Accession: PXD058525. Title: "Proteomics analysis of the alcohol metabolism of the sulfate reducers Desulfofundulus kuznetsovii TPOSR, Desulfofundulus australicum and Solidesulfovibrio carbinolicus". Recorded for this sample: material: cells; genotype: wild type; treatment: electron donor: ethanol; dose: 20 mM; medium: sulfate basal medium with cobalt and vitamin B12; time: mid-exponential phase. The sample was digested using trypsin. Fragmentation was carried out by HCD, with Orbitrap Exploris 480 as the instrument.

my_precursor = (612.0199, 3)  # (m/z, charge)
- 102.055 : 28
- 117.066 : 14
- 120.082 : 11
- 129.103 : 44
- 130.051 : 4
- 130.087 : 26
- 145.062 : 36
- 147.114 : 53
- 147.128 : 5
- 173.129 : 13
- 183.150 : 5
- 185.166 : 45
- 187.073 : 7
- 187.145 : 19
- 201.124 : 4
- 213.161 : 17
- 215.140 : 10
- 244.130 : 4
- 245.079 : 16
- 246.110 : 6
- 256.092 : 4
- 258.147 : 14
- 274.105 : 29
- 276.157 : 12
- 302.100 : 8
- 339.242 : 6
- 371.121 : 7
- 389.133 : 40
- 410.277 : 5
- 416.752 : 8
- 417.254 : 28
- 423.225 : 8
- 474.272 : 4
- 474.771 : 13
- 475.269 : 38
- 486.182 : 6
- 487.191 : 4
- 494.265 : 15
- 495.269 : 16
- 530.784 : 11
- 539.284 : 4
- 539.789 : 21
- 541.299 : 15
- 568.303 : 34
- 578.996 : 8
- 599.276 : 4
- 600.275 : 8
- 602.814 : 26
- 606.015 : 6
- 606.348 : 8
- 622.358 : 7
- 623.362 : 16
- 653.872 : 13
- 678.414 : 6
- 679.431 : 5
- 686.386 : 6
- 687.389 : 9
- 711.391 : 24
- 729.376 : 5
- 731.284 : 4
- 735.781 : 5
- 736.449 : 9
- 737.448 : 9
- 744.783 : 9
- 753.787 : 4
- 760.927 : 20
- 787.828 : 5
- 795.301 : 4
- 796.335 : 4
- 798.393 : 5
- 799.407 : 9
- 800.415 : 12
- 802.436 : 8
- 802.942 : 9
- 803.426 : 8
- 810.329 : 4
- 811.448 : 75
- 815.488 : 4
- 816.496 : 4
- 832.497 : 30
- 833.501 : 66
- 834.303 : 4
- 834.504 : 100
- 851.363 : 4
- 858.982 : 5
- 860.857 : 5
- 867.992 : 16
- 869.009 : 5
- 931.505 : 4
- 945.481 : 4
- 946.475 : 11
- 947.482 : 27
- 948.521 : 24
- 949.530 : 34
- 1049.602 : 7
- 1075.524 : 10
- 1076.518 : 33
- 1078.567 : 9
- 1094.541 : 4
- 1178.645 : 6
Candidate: VLTVDKENEKFTLGIK
Match probability: 99%
Mods: none | Calculated monoisotopic mass: 1833.0248 Da | Error: +7.1 ppm | Explained intensity: 30% | Protein match: Small ribosomal subunit protein bS1 (C3Y92_01540, A0A4P6HG13)
What each peak is: [(147.114, "y1"), (678.414, "y6"), (1049.602, "y9"), (1178.645, "y10"), (653.872, "y11++"), (711.391, "y12++"), (760.927, "y13++"), (811.448, "y14++"), (541.299, "y14+++"), (867.992, "y15++"), (578.996, "y15+++"), (213.161, "b2"), (129.103, "y1-H2O"), (130.087, "y1-NH3"), (802.436, "y14-H2O++"), (802.942, "y14-NH3++"), (858.982, "y15-H2O++"), (185.166, "a2"), (606.015, "parent-H2O+++"), (606.348, "parent-NH3+++"), (102.055, "imm(E)"), (120.082, "imm(F)")]
Likely co-fragmented peptide: SGEDPLKAFEK/2 at m/z 610.82, with b2 145.062, b3 274.105, y2 276.157, b4 389.133, y3 423.225, b5 486.182, y4 494.265, y5 622.358, y7 832.497